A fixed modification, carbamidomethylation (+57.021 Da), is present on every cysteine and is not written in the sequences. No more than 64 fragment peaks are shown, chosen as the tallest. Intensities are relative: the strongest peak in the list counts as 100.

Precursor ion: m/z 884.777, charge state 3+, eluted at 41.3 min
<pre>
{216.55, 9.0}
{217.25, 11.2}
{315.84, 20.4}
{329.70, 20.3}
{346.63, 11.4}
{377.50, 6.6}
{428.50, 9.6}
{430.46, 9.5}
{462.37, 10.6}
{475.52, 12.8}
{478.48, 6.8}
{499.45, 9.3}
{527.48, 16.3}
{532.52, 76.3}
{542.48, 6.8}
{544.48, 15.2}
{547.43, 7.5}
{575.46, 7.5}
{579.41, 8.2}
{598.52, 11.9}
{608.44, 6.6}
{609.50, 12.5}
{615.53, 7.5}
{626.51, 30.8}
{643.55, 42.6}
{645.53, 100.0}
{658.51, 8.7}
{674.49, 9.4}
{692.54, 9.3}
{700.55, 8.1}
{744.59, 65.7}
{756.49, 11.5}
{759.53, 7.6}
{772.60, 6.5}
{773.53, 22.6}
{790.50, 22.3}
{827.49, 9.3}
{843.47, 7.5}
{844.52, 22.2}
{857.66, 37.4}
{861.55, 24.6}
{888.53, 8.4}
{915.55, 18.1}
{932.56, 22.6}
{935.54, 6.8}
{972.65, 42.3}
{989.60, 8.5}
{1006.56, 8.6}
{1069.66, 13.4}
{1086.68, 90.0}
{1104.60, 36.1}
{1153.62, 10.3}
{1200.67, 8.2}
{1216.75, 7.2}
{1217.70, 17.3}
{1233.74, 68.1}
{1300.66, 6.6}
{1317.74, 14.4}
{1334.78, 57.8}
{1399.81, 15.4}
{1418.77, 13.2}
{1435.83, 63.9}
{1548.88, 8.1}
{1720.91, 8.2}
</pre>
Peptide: TNVDNVFAAGDITTFNDLVLGEQAK [confident]
Modified residues: none
Monoisotopic mass: 2651.3079 Da
Explained intensity: 73%
Precursor neutral mass: 2651.309 Da
Residues the ladder does not order: T1-D4, N5-V6, E22-K25
Matched peaks: 430.46 is b4, 475.52 is y4, 532.52 is y5, 608.44 is y11-H2O^2, 609.50 is b12^2, 615.53 is a6, 643.55 is b6, 645.53 is y6, 744.59 is y7, 772.60 is b7-H2O, 773.53 is b7-NH3, 790.50 is b7, 843.47 is b8-H2O, 844.52 is b8-NH3, 857.66 is y8, 861.55 is b8, 915.55 is b9-NH3, 932.56 is b9, 972.65 is y9, 989.60 is b10, 1069.66 is y10-NH3, 1086.68 is y10, 1104.60 is b11, 1200.67 is b12-NH3, 1216.75 is y11-NH3, 1217.70 is b12, 1233.74 is y11, 1300.66 is b13-H2O, 1334.78 is y12, 1435.83 is y13, 1548.88 is y14 or b15-H2O, 1720.91 is y16

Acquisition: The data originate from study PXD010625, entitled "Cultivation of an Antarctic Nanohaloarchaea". Sample conditions: run type: fraction series; organism: Candidatus Nanohaloarchaeum antarcticus with Halorubrum lacusprofundi (enrichment co-culture); material: cells (whole cell protein extract); extract: SDS-PAGE gel slice, in-gel trypsin digest; fraction: gel slice 52-95 kDa. Digestion protease: trypsin. Run on Orbitrap Fusion Lumos. Fragment tolerance: 0.5 m/z.